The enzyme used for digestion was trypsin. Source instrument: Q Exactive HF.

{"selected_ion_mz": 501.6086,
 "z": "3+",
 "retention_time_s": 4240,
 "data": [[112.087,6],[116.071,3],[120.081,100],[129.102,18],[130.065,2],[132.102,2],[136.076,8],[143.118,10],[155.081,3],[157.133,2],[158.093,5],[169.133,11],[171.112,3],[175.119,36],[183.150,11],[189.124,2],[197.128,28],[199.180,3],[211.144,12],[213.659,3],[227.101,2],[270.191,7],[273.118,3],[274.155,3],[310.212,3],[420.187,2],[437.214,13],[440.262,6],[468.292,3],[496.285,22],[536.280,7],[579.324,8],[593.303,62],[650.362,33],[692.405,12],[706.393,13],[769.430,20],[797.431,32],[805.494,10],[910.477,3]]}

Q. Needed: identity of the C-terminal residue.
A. The residue is arginine (R).

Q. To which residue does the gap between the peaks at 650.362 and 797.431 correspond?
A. A difference of 147.069 is observed; it matches phenylalanine (F), residue mass 147.068.

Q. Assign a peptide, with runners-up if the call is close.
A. RLPEPGFIGVFDR
ID confidence: confident, 99%
Close rivals: none in contention

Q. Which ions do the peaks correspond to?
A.
112.09  R-NH3 immonium
120.08  F immonium
143.12  int. IG-CO
155.08  int. PG
158.09  y(1)-NH3
171.11  int. IG
175.12  y(1)
183.15  int. LP-CO
211.14  int. LP
227.10  int. PE
270.19  b(2)
273.12  y(2)-NH3
420.19  y(3)-NH3
437.21  y(3)
468.29  a(4)
496.29  b(4)
536.28  y(4)
593.30  y(5)
650.36  b(6)
706.39  y(6)
769.43  a(7)
797.43  b(7)
910.48  y(8)
Further peaks fit a co-eluting peptide: VPLITGVFR (2+, m/z 501.31): b(2) 197.13, b(3) 310.21, y(5) 579.32, y(6) 692.41, y(7) 805.49